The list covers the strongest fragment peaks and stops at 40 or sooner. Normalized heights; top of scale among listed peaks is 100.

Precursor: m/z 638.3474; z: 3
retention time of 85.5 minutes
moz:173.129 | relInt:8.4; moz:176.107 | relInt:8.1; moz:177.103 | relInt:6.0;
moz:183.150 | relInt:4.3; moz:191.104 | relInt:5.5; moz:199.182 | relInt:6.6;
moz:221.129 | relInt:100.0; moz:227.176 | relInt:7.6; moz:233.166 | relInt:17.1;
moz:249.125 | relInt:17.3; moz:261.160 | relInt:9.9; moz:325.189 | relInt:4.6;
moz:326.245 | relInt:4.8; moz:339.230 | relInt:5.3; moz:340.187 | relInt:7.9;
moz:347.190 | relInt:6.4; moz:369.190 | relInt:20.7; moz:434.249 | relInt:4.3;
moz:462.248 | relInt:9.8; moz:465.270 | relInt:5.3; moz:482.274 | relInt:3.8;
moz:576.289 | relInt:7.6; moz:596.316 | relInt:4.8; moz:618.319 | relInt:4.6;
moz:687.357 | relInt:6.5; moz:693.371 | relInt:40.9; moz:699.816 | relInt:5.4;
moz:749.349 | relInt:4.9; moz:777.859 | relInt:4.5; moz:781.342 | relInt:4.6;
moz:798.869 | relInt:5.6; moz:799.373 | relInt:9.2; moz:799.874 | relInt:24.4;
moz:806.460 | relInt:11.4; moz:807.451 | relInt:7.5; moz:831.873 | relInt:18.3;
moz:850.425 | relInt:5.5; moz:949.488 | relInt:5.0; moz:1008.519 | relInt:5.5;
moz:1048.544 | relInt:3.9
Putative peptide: FLAGVTFASGGVLPNIHNV, probable, 90%
Calculated monoisotopic mass: 1912.0207 Da
Precursor error: -0.2 ppm
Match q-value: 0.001
From protein: Histone H2A (P40282)
Position in protein: 97-115
Taxon: Plasmodium falciparum
Order taken from the database: F1-L2, A3-A8, S9-G11, H17-V19
Fragment ions:
a2: 233.166
b2: 261.160
int. LPN: 325.189
y6++: 347.190
y3: 369.190
int. PNIH: 462.248
y4: 482.274
int. PNIHN: 576.289
y5: 596.316
y6: 693.371
y7: 806.460
b8: 807.451
b11: 1008.519

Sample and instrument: The sample material stems from Plasmodium falciparum 3D7. Digestion enzyme: trypsin. Fragmentation by HCD; spectra measured on Q Exactive HF-X.